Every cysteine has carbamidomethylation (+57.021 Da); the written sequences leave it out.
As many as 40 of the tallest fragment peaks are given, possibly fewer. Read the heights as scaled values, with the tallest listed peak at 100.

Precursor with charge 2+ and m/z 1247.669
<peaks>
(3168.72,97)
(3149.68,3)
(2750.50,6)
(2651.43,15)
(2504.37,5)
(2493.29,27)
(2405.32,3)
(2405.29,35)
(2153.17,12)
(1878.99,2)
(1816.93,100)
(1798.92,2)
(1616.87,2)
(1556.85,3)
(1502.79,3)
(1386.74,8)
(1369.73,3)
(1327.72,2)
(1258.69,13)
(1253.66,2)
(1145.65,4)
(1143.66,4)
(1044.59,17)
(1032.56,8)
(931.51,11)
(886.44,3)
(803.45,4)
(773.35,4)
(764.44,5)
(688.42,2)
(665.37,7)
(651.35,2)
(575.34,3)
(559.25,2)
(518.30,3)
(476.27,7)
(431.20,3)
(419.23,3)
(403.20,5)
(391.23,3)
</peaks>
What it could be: no reliable match

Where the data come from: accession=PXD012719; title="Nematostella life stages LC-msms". The sample was obtained from Nematostella vectensis. The proteins were cleaved with trypsin. The instrument was Q Exactive. The software merged each recognised isotope cluster into one peak at charge 1.